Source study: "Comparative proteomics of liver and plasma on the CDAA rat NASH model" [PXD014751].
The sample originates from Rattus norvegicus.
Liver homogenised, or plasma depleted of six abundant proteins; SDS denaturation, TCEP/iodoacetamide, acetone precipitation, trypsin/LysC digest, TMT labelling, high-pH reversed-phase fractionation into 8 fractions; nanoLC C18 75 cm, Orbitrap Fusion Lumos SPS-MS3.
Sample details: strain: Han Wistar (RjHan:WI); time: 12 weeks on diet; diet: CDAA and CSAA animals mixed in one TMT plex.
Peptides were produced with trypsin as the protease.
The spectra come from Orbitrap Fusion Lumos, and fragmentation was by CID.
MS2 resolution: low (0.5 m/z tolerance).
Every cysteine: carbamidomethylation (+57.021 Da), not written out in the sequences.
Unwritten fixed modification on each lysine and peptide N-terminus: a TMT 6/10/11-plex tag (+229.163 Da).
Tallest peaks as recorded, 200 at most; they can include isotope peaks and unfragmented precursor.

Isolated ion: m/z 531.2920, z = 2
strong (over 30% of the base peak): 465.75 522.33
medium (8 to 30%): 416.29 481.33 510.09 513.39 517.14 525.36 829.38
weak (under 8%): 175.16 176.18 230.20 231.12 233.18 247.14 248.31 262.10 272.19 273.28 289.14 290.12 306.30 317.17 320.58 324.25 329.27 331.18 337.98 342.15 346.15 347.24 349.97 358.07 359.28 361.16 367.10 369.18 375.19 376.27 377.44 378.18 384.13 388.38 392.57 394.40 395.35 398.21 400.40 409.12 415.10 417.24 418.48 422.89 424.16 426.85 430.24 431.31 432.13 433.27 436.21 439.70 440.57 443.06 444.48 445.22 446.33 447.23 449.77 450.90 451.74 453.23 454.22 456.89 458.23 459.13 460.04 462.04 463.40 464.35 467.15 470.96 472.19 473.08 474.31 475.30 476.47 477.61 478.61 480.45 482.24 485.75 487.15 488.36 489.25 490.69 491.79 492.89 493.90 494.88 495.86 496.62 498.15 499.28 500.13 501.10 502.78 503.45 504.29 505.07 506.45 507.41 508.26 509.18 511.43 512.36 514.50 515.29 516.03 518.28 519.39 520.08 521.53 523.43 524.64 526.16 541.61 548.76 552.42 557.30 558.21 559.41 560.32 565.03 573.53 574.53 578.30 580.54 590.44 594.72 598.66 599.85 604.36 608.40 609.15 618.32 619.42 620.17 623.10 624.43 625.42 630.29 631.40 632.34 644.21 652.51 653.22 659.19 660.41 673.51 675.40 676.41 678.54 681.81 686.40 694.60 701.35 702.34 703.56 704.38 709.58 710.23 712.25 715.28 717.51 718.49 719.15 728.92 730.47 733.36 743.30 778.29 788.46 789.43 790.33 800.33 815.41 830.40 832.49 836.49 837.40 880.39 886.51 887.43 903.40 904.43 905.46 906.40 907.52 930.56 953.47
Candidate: ISDSAPSR (low); else ESAALADR (very low)
The evidence is split between these peptides.
Measured neutral mass: 1060.569 Da
Peaks accounted for (first sequence): 499.28 -> y5-18 | 500.13 -> y5-18 isotope | 517.14 -> y5 or a3 | 522.33 -> parent-18^2+ | 604.36 -> a4 | 701.35 -> y7-18 | 702.34 -> y7-18 isotope